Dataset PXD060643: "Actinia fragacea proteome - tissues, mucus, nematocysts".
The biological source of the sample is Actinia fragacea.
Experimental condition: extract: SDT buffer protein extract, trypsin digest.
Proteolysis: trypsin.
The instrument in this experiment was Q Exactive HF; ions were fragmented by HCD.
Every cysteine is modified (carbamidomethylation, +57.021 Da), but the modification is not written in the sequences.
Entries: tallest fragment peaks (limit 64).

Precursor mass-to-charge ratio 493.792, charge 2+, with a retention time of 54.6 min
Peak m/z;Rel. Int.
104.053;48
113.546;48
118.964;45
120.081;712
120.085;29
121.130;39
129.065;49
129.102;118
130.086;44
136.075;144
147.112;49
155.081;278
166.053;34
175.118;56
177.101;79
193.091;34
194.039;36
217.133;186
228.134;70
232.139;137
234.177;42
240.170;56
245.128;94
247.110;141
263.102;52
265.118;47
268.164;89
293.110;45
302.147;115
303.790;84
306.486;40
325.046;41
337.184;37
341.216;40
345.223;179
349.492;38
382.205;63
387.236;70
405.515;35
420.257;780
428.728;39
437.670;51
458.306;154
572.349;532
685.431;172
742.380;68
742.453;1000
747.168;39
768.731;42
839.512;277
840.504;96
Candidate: FPGINIIGR [99%]
Formula: C46H75N13O11
Explained intensity: 73%
Bonds covered: 8 of 8
Neutral mass: 985.569 Da
Order taken from the database: none
Labelled peaks:
120.08,imm. F
155.08,internal PG
175.12,y1
217.13,a2
228.13,internal IN
232.14,y2
245.13,b2
268.16,internal PGI
302.15,b3
341.22,internal INI
345.22,y3
382.21,internal PGIN
420.26,y8++
458.31,y4
572.35,y5
685.43,y6
742.45,y7
839.51,y8